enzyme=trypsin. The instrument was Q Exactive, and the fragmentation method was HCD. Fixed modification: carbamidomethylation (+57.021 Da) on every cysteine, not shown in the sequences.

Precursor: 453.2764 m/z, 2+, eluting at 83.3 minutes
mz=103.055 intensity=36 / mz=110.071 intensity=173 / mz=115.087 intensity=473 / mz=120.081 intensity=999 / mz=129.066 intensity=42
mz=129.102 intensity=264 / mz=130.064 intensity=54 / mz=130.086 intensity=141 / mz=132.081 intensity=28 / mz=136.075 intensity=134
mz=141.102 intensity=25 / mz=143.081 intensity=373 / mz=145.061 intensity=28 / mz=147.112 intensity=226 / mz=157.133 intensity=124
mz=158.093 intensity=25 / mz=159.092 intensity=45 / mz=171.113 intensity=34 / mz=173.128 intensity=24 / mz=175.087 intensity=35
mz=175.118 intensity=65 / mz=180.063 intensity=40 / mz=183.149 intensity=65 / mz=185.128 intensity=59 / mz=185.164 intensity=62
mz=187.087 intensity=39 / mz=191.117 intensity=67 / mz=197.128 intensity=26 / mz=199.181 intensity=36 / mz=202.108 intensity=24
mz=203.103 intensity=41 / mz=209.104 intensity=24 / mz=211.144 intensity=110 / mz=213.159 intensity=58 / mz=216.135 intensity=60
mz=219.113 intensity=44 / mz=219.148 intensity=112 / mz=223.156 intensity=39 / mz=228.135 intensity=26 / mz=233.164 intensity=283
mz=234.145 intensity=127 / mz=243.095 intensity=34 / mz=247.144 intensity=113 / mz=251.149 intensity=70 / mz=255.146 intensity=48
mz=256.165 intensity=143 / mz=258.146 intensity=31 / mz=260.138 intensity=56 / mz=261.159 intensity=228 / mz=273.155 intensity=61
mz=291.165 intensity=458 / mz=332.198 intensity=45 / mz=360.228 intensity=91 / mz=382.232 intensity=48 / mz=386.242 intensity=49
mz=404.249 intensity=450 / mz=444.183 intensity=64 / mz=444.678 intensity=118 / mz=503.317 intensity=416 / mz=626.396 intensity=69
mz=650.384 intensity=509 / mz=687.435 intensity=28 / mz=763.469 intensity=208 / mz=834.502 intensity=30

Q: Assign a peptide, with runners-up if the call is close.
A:
#1 AAIFVIGSK: 99%

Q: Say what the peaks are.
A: y1 at 147.112, y2 at 234.145, y3 at 291.165, y4 at 404.249, y5 at 503.317, y6 at 650.384, y7 at 763.469, y8 at 834.502, b2 at 143.081, b3 at 256.165, y1-H2O at 129.102, y1-NH3 at 130.086, y2-H2O at 216.135, y3-H2O at 273.155, y4-H2O at 386.242, a2 at 115.087, internal GS at 145.061, internal AI-CO at 157.133, internal IG at 171.113, internal AI at 185.128, internal VI-CO at 185.164, internal VI at 213.159, internal FV-CO at 219.148, internal IF-CO at 233.164, internal FV at 247.144, internal IGS at 258.146, internal IF at 261.159, internal AIF at 332.198, internal IFV at 360.228, immonium F at 120.081

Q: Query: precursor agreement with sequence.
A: The expected m/z is 453.2764, making the error 0.0 ppm.

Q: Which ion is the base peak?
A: The peak at m/z 120.081 comes from immonium F, that is, the immonium ion of phenylalanine.